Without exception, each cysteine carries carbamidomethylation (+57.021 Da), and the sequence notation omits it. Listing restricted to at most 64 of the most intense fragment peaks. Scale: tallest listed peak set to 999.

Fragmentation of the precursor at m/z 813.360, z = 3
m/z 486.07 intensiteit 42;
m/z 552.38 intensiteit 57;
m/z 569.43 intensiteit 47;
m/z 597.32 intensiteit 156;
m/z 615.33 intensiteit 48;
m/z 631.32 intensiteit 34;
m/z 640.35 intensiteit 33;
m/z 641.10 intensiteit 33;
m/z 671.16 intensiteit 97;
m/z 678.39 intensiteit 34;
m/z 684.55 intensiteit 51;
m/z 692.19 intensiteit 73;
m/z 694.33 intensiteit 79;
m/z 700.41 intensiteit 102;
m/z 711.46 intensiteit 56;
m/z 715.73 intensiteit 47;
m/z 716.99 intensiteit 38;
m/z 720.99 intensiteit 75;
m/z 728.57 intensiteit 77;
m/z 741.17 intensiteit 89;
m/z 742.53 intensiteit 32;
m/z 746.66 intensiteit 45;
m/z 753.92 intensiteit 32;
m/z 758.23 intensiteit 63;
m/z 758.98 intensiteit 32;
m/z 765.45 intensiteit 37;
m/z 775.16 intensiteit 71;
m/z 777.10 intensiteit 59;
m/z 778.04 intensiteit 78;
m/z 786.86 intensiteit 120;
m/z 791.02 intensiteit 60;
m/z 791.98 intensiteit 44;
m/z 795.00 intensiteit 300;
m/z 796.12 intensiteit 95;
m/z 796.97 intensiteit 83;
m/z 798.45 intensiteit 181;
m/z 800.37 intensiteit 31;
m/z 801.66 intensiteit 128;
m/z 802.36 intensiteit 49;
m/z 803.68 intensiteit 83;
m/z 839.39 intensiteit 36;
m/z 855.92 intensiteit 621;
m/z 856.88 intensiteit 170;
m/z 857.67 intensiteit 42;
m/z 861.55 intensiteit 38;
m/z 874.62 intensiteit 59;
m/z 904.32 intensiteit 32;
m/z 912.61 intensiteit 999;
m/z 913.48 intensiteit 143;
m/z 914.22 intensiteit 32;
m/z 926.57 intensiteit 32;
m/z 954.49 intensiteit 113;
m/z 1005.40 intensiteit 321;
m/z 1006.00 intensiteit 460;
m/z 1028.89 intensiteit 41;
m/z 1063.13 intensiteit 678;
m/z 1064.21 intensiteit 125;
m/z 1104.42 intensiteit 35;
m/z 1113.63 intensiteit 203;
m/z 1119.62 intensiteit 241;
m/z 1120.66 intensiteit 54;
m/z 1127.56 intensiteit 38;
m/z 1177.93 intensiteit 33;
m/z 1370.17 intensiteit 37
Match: EALDWLDDNQNAEKEDFEEK (0.90)
Mods: none
Molecular formula: C104H152N26O42
Theoretical neutral mass: 2437.0557 Da
Explained intensity: 47%
Bonds covered: 8 of 19
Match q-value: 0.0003
Observed mass: 2437.058 Da
Order taken from the database: E1-A2, N9-D16, F17-K20
Fragment annotation:
  552.38 y4
  597.32 b5-H2O
  615.33 b5
  700.41 a6
  741.17 y12(2+)
  798.45 y13(2+)
  855.92 y14(2+)
  912.61 y15(2+)
  1005.40 y16(2+)
  1063.13 y17(2+)
  1119.62 y18(2+)

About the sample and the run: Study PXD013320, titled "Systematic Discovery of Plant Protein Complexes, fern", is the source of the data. The origin of the sample is Ceratopteris richardii. The sample: run type: fraction series; material: frond extract; extract: native extract, size exclusion chromatography. Cleaved with trypsin. Data acquired on Orbitrap Fusion. Fragment m/z values are accurate only to about 0.5.